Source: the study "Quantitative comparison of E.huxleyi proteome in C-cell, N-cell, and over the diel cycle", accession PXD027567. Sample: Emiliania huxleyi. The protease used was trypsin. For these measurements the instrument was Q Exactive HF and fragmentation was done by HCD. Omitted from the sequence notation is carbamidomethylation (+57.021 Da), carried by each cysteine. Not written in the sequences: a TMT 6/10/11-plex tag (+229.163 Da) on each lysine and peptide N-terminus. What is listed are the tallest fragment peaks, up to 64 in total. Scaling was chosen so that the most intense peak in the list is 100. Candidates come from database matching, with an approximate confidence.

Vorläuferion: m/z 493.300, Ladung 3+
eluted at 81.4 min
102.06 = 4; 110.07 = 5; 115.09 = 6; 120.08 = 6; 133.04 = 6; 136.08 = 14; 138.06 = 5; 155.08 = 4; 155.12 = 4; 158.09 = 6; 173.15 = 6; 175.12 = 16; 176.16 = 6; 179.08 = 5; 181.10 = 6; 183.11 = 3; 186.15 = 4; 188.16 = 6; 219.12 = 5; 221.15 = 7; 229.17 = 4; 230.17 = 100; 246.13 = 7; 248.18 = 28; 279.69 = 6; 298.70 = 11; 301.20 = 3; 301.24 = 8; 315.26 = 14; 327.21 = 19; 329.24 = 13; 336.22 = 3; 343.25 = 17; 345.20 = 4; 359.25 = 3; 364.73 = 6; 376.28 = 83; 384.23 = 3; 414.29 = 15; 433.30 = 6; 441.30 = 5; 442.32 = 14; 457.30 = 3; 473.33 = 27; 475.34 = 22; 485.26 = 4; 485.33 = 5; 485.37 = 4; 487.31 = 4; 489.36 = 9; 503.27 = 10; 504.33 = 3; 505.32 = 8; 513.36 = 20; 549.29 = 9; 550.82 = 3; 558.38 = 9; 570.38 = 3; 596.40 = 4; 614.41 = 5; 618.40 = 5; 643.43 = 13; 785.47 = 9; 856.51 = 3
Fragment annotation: whole tag at 230.17; a1 at 301.24; b1 at 329.24; y1-NH3 at 359.25; y1 at 376.28; b2 at 442.32; y2 at 475.34; a3 at 485.37; b3 at 513.36; y3-CH4SO at 558.38; b4-H2O at 596.40; b4 at 614.41; b7 at 785.47; b8 at 856.51
What it could be: {"VLATGGGAM[+15.9949]VK": "confident, 99%"}
Chemical formula: C59[13C]8H118N14[15N]2O18S
Theoretical neutral mass: 1476.8740 Da
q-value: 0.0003
From protein: Succinate-semialdehyde dehydrogenase [NAD(P)] (EMIHUDRAFT_432606, R1DVE7)
Residues: 218-228